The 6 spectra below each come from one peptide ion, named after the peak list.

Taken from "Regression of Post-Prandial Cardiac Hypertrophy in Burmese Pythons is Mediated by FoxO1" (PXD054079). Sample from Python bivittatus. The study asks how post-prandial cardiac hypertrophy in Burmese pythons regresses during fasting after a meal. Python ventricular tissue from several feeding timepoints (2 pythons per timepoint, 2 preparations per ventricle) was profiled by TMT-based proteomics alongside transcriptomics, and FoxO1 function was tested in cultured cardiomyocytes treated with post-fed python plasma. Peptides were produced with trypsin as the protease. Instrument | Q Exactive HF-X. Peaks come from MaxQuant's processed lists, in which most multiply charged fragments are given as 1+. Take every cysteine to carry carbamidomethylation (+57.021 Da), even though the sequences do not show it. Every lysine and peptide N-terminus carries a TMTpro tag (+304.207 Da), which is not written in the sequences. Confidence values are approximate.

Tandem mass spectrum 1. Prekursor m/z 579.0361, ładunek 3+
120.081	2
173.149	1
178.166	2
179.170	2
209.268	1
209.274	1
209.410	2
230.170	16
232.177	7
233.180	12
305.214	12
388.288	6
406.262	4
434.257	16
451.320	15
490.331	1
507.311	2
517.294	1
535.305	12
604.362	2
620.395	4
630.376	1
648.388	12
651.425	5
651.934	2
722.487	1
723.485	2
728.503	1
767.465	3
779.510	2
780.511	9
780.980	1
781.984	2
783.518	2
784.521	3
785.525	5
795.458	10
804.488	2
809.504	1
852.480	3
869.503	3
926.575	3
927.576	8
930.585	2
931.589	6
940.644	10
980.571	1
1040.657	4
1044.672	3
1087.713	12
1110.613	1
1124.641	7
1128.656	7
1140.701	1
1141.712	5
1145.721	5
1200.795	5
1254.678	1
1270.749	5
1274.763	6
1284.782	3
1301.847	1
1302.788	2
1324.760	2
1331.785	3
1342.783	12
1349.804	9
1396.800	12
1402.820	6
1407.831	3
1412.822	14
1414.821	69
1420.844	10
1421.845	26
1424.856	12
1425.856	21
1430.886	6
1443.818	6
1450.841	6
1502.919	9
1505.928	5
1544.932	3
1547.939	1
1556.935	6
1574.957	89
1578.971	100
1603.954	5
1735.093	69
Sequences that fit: {"ETLFGKK": "90%"}
Mods: only the fixed ones
Intensity explained: 25%
Assigned peaks: [(120.081, "F immonium"), (305.214, "tag ion"), (406.262, "a1"), (434.257, "b1"), (451.320, "y1"), (507.311, "a2"), (517.294, "b2-18"), (535.305, "b2"), (620.395, "a3"), (630.376, "b3-18"), (648.388, "b3"), (651.425, "y6^2+"), (767.465, "a4"), (795.458, "b4"), (852.480, "b5"), (940.644, "y3"), (1087.713, "y4"), (1200.795, "y5"), (1284.782, "b6"), (1301.847, "y6"), (1735.093, "p")]

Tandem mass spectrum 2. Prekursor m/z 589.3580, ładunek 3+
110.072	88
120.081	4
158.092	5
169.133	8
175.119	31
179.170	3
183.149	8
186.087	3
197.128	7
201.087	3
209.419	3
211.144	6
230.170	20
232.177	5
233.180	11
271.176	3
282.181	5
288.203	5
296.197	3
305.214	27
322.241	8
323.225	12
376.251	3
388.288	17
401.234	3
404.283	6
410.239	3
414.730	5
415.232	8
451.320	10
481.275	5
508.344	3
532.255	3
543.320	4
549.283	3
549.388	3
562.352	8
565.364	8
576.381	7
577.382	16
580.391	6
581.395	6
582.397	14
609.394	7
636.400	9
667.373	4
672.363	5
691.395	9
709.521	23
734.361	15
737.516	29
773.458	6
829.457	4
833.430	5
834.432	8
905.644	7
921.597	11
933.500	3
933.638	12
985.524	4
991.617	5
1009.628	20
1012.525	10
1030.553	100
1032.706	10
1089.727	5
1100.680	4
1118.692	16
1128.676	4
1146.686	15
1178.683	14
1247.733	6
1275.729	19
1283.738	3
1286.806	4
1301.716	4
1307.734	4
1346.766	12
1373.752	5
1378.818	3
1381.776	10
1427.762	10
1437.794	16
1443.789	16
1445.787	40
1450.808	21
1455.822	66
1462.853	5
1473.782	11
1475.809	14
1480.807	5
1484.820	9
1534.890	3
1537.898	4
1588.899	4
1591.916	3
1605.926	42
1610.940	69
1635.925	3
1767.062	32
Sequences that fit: {"KPVVGQCTIR": "90%"}
Mods: only the fixed ones
Intensity explained: 17%
Assigned peaks: [(158.092, "y1-17"), (175.119, "y1"), (271.176, "y2-17"), (288.203, "y2"), (305.214, "tag ion"), (508.344, "b4-17^2+"), (532.255, "y4-17"), (549.283, "y4"), (609.394, "b6^2+"), (709.521, "a1"), (734.361, "y6"), (737.516, "b1"), (833.430, "y7"), (905.644, "a3"), (933.638, "b3"), (1012.525, "y9-17"), (1032.706, "b4"), (1089.727, "b5")]

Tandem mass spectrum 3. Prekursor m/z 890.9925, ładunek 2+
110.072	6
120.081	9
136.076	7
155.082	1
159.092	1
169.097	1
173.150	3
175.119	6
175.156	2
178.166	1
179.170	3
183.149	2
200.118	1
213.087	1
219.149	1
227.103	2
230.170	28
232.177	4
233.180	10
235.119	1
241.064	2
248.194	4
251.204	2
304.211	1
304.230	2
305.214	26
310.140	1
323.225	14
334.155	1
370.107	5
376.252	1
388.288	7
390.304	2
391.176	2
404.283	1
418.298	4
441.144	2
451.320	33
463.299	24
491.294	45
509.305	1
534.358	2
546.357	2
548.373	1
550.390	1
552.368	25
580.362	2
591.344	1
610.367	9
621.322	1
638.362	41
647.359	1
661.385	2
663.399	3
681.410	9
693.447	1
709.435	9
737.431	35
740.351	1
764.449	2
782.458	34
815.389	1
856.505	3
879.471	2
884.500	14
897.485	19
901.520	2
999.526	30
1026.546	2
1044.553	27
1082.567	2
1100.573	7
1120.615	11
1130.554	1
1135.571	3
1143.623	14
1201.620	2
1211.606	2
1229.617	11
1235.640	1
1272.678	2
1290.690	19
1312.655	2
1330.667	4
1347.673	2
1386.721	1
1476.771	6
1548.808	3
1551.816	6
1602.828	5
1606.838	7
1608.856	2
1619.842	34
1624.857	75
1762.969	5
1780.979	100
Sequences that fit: {"WFVFDTETK": "99%"}
Mods: only the fixed ones
Intensity explained: 65%
Assigned peaks: [(120.081, "F immonium"), (159.092, "W immonium"), (305.214, "tag ion"), (451.320, "y1"), (463.299, "a1"), (491.294, "b1"), (534.358, "y2-18"), (552.368, "y2"), (610.367, "a2"), (638.362, "b2"), (663.399, "y3-18"), (681.410, "y3"), (709.435, "a3"), (737.431, "b3"), (764.449, "y4-18"), (782.458, "y4"), (856.505, "a4"), (879.471, "y5-18"), (884.500, "b4"), (897.485, "y5"), (999.526, "b5"), (1026.546, "y6-18"), (1044.553, "y6"), (1082.567, "b6-18"), (1100.573, "b6"), (1143.623, "y7"), (1201.620, "a7"), (1211.606, "b7-18"), (1229.617, "b7"), (1272.678, "y8-18"), (1290.690, "y8"), (1312.655, "b8-18"), (1330.667, "b8"), (1780.979, "p")]

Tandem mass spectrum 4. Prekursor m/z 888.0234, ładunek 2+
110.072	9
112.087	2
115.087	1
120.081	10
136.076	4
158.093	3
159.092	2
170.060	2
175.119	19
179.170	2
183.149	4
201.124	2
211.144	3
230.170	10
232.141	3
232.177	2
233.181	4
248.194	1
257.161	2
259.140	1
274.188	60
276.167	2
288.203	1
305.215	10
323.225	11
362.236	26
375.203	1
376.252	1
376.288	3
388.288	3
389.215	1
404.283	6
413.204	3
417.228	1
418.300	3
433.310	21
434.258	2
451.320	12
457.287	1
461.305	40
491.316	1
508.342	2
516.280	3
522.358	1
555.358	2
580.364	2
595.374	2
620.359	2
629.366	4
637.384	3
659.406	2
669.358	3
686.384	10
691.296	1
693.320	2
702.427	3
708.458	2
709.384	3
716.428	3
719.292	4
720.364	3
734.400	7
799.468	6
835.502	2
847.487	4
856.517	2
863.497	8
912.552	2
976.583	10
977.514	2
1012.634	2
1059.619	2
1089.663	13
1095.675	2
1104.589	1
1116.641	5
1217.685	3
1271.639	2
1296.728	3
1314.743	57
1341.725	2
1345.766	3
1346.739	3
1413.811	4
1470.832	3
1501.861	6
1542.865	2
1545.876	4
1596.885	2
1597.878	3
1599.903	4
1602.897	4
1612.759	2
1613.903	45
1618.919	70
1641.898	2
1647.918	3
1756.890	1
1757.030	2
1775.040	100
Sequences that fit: {"GVPTGFILPISDVR": "99%"}
Mods: only the fixed ones
Intensity explained: 60%
Assigned peaks: [(112.087, "R-17 immonium"), (120.081, "F immonium"), (158.093, "y1-17"), (175.119, "y1"), (183.149, "int(LP-28)"), (201.124, "int(IS)"), (211.144, "int(LP)"), (257.161, "y2-17"), (274.188, "y2"), (305.215, "tag ion"), (362.236, "b1"), (389.215, "y3"), (413.204, "int(PISD)"), (433.310, "a2"), (461.305, "b2"), (516.280, "int(PTGFI)"), (629.366, "int(PTGFIL)"), (659.406, "b4"), (669.358, "y6-17"), (686.384, "y6"), (716.428, "b5"), (799.468, "y7"), (835.502, "a6"), (863.497, "b6"), (912.552, "y8"), (976.583, "b7"), (1059.619, "y9"), (1089.663, "b8"), (1116.641, "y10"), (1217.685, "y11"), (1296.728, "y12-18"), (1314.743, "y12"), (1413.811, "y13"), (1501.861, "b12"), (1775.040, "p")]

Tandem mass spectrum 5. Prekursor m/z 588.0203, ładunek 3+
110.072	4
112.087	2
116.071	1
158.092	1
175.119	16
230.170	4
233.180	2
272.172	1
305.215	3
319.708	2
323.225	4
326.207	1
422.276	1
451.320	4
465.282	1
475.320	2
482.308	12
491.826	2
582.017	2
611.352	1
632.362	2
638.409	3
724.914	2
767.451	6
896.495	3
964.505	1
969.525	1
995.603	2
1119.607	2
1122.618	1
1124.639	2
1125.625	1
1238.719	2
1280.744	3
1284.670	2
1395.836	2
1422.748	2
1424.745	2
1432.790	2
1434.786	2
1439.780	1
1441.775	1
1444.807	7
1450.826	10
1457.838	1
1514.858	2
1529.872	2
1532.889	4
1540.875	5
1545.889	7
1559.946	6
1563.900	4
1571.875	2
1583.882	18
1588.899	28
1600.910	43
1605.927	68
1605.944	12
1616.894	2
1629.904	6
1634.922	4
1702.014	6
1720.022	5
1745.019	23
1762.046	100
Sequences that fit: {"KEEERPPLR": "90%"}
Mods: only the fixed ones
Intensity explained: 33%
Assigned peaks: [(112.087, "R-17 immonium"), (158.092, "y1-17"), (175.119, "y1"), (305.215, "tag ion"), (319.708, "y5^2+"), (465.282, "y4-17"), (482.308, "y4"), (582.017, "p-18^3+"), (632.362, "b5-17^2+"), (638.409, "y5"), (767.451, "y6"), (896.495, "y7"), (995.603, "b3"), (1124.639, "b4"), (1280.744, "b5"), (1762.046, "p")]

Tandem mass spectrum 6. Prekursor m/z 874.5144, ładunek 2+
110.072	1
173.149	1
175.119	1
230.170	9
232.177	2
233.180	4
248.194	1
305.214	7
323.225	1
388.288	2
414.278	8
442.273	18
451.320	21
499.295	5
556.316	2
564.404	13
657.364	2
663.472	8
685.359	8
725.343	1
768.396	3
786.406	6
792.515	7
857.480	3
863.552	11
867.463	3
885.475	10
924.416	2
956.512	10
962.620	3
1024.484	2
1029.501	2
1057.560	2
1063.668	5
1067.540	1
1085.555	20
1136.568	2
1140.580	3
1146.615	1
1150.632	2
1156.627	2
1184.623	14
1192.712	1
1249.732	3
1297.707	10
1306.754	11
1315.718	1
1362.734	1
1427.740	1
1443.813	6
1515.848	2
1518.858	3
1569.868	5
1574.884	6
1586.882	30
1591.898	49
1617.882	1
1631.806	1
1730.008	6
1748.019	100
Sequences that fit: {"HGGETVAEVLK": "99%"}
Mods: only the fixed ones
Intensity explained: 68%
Assigned peaks: [(110.072, "H immonium"), (305.214, "tag ion"), (414.278, "a1"), (442.273, "b1"), (451.320, "y1"), (499.295, "b2"), (556.316, "b3"), (564.404, "y2"), (657.364, "a4"), (663.472, "y3"), (685.359, "b4"), (768.396, "b5-18"), (786.406, "b5"), (792.515, "y4"), (857.480, "a6"), (863.552, "y5"), (867.463, "b6-18"), (885.475, "b6"), (956.512, "b7"), (962.620, "y6"), (1057.560, "a8"), (1063.668, "y7"), (1067.540, "b8-18"), (1085.555, "b8"), (1156.627, "a9"), (1184.623, "b9"), (1192.712, "y8"), (1249.732, "y9"), (1297.707, "b10"), (1306.754, "y10"), (1748.019, "p")]